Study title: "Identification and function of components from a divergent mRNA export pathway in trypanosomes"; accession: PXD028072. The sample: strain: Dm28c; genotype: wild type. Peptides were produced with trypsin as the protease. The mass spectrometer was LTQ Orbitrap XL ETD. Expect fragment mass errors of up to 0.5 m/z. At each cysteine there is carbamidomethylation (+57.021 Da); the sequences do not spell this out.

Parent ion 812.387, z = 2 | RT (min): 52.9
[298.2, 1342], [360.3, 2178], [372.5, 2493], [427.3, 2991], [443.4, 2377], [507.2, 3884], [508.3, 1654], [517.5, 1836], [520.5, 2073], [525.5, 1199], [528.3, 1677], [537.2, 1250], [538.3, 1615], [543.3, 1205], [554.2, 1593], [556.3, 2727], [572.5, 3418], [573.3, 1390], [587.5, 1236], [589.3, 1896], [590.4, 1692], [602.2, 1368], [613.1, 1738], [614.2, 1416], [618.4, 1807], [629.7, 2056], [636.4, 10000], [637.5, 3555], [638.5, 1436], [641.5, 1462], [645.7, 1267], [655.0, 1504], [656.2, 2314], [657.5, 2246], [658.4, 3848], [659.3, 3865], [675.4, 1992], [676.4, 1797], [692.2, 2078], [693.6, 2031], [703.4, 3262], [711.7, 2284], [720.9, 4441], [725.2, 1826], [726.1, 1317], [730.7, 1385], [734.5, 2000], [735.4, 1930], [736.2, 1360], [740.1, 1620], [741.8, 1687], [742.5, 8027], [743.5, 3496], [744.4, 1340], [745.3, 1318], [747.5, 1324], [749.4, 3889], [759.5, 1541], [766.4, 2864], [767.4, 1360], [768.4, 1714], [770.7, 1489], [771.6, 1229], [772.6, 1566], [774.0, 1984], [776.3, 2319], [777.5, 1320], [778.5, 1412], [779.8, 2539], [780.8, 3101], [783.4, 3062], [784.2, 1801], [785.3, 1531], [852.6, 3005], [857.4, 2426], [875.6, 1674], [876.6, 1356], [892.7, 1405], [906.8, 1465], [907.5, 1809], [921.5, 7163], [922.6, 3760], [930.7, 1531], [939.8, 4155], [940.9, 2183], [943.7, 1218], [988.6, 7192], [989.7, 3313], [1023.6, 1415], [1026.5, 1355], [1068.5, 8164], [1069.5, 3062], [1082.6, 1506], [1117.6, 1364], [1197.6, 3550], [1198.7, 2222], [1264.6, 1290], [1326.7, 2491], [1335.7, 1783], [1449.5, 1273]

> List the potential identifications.
LAIEEFDGIEM(ox)ANR
How sure: confident, 99%

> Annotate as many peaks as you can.
* 636.4 = y5
* 1068.5 = y9
* 988.6 = b9
* 921.5 = y8
* 749.4 = y6
* 507.2 = y4
* 922.6 = y8 isotope
* 637.5 = y5 isotope
* 1197.6 = y10
* 989.7 = b9 isotope
* 703.4 = b6
* 1069.5 = y9 isotope
* 427.3 = b4
* 556.3 = b5
* 1326.7 = y11
* 857.4 = b8-18
* 1198.7 = y10 isotope
* 360.3 = y3
* 675.4 = a6
* 1335.7 = b12
* 528.3 = a5
* 875.6 = b8
* 508.3 = y4 isotope
* 538.3 = b5-18
* 1117.6 = b10
* 298.2 = b3
* 1264.6 = b11

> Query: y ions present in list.
y3, y4, y5, y6, y8, y9, y10 and y11.

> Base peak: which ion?
m/z 636.4 is y5: the last 5 residues (EMANR), charge 1+.

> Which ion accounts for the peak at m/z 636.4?
m/z 636.4 = y5; the last 5 residues (EMANR), charge 1+.